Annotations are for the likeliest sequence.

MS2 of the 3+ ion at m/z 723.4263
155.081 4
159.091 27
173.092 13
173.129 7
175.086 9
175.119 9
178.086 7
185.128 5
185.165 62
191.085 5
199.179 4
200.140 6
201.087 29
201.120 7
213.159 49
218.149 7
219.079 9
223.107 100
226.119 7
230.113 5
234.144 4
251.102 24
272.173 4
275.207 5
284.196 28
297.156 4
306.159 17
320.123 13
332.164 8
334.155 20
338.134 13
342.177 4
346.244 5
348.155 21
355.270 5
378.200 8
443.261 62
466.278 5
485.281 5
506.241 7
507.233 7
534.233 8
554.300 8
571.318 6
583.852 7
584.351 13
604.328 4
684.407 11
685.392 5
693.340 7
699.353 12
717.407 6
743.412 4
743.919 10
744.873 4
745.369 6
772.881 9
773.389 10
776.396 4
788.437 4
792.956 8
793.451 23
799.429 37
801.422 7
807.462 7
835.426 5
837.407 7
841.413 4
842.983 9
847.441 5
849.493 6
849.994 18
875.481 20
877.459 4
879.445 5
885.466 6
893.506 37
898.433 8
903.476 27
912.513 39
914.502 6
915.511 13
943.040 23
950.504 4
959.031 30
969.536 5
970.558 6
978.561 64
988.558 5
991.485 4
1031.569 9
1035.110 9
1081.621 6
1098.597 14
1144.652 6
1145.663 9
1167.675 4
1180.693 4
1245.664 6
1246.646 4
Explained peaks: 185.17 (a2) | 213.16 (b2) | 275.21 (y2) | 284.20 (b3) | 346.24 (y3) | 604.33 (y5) | 717.41 (y6) | 807.46 (y14²⁺) | 842.98 (y15²⁺) | 875.48 (y8) | 893.51 (y16²⁺) | 943.04 (y17²⁺) | 970.56 (y9-H2O) | 978.56 (y18²⁺) | 988.56 (y9) | 1180.69 (b11)
First choice: VLAVTAIRENLISALEEAKK (99%)
Elemental formula: C96H170N26O30; Precursor error: -0.3 ppm; Intensity explained: 26%; Backbone bonds with an ion: 11 of 19; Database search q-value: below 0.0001; Taxon: Homo sapiens; Measured neutral mass: 2167.257 Da; Stretches of unproven order: V1-L2, I7-L11, S13-A14
Probably co-isolated: SYSMIVNNLLKPISVEGSSK, 3+, precursor 722.72. Ions: 234.14 (y2) | 251.10 (b2) | 338.13 (b3) | 378.20 (y4) | 693.34 (y7) | 903.48 (y9) | 1031.57 (y10) | 1144.65 (y11)

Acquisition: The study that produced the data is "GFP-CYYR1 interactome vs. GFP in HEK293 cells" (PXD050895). Taxonomy: Homo sapiens. Recorded for this sample: strain: HEK293; material: cell lysate; extract: GFP-Trap affinity pull-down. Proteolysis was carried out with trypsin. Mass spectrometer: Q Exactive HF-X. Fragmentation method: HCD.